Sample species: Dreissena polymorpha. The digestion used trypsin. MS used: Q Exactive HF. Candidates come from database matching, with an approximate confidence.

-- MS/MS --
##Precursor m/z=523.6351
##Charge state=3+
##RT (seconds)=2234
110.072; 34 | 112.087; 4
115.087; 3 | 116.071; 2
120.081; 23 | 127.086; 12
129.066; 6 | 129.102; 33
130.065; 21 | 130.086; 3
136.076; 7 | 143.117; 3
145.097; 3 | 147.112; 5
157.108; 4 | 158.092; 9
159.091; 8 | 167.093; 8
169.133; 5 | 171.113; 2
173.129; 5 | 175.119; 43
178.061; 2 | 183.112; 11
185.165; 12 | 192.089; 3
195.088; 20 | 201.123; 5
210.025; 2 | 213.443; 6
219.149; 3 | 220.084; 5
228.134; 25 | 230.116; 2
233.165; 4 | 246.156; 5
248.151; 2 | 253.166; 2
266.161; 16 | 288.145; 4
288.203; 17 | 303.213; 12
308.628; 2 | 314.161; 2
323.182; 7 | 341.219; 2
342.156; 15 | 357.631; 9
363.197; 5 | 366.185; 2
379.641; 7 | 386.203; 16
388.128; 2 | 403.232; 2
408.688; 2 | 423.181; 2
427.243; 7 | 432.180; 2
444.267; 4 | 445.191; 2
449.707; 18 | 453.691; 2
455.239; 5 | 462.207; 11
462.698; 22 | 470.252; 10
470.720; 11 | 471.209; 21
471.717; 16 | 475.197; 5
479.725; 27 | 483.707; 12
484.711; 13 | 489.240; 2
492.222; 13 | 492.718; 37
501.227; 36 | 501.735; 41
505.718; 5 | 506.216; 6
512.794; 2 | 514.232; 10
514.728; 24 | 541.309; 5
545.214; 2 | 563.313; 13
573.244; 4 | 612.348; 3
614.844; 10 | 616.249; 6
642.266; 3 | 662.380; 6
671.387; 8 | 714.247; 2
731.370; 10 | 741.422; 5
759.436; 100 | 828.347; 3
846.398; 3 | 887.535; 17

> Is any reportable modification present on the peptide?
No, there is none to report.

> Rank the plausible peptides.
GAVIFGHKPVSITSR - very strong

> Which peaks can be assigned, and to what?
175.12 -> y1, 363.20 -> y3, 563.31 -> y5, 662.38 -> y6, 759.44 -> y7, 887.54 -> y8, 444.27 -> y8(2+), 512.79 -> y9(2+), 541.31 -> y10(2+), 614.84 -> y11(2+), 671.39 -> y12(2+), 129.07 -> b2, 228.13 -> b3, 341.22 -> b4, 157.11 -> y1-H2O, 158.09 -> y1-NH3, 323.18 -> y6-NH3(2+), 741.42 -> y7-H2O, 342.16 -> internal FGH, 455.24 -> internal IFGH, 470.25 -> internal FGHK, 110.07 -> imm. H, 112.09 -> imm. R-NH3, 120.08 -> imm. F

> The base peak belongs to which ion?
m/z 759.436, ion y7, the last 7 residues (PVSITSR), charge 1+.

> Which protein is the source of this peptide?
Uncharacterized protein (DPMN_116263, A0A9D4QTE2), residues 187 to 201.

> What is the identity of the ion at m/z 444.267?
Ion y8(2+) is the peak at m/z 444.267: the last 8 residues (KPVSITSR), charge 2+.

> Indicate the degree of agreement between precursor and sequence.
The expected m/z is 523.6351, making the error 0.0 ppm.